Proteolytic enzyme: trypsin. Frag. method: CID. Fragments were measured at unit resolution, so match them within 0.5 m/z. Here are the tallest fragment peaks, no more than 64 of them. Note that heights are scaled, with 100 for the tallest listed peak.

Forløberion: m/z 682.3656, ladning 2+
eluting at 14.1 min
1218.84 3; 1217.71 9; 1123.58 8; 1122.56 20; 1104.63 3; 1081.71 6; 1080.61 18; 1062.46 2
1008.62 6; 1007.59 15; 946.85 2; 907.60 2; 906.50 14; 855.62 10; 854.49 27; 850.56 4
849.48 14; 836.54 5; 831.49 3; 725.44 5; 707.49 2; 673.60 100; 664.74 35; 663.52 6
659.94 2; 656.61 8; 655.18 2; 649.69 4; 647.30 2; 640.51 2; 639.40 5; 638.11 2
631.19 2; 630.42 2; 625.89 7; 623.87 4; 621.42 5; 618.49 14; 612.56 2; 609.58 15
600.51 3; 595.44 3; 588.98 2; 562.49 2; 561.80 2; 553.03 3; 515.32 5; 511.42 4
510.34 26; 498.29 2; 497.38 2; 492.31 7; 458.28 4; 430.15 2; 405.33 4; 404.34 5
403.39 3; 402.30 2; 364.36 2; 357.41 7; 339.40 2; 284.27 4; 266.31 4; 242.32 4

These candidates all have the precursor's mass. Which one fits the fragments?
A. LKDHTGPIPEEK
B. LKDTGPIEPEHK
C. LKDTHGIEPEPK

Candidate B, LKDTGPIEPEHK.

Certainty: 0.99
Annotated peaks:
- b2, 242.32
- y2, 284.27
- b4, 458.28
- y4-H2O, 492.31
- b5-H2O, 497.38
- y4, 510.34
- y4 M+1, 511.42
- b5, 515.32
- y10^2, 561.80
- b6-NH3, 595.44
- b11^2, 609.58
- y5-H2O, 621.42
- y11^2, 625.89
- y5, 639.40
- y5 M+1, 640.51
- precursor-H2O^2, 673.60
- b7-H2O, 707.49
- b7, 725.44
- y7-H2O, 831.49
- b8-H2O, 836.54
- y7, 849.48
- y7 M+1, 850.56
- b8, 854.49
- b8 M+1, 855.62
- y8, 906.50
- y8 M+1, 907.60
- y9, 1007.59
- y9 M+1, 1008.62
- b10, 1080.61
- b10 M+1, 1081.71
- y10-H2O, 1104.63
- y10, 1122.56
- y10 M+1, 1123.58
- b11, 1217.71
- b11 M+1, 1218.84